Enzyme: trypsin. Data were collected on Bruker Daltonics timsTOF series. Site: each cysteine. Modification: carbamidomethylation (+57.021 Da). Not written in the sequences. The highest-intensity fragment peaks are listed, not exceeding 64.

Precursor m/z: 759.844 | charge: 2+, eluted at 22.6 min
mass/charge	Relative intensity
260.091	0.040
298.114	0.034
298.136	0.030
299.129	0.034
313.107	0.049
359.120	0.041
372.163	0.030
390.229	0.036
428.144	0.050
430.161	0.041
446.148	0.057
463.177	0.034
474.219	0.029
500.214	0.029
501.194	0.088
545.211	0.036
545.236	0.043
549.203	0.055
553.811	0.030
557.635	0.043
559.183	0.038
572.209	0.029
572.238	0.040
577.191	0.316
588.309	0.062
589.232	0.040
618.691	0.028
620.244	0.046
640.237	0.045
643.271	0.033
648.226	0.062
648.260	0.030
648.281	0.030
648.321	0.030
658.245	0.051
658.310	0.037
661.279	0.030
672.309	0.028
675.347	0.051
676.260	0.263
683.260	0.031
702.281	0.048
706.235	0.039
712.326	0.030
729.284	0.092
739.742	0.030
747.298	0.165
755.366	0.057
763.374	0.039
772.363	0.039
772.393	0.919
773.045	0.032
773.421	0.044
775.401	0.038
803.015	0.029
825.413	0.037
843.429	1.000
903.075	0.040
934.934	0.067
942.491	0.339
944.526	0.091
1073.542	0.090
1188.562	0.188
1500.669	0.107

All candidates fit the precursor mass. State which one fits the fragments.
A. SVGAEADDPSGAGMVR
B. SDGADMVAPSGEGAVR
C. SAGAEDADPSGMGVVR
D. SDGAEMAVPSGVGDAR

The answer is SDGADMVAPSGEGAVR, option B. The b and y ion matches total 0 for A, 12 for B, 0 for C and 2 for D.

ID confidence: 99%
Peak identities:
588.31	y6
675.35	y7 +S
772.39	y8 +P
843.43	y9 +A
942.49	y10 +V
1073.54	y11 +M
1188.56	y12 +D
260.09	b3 +SDG
446.15	b5 +AD
577.19	b6 +M
676.26	b7 +V
747.30	b8 +A
658.31	y7-NH3
755.37	y8-NH3
825.41	y9-H2O
428.14	b5-H2O
559.18	b6-H2O
658.25	b7-H2O
729.28	b8-H2O
648.26	a7
359.12	DGAD internal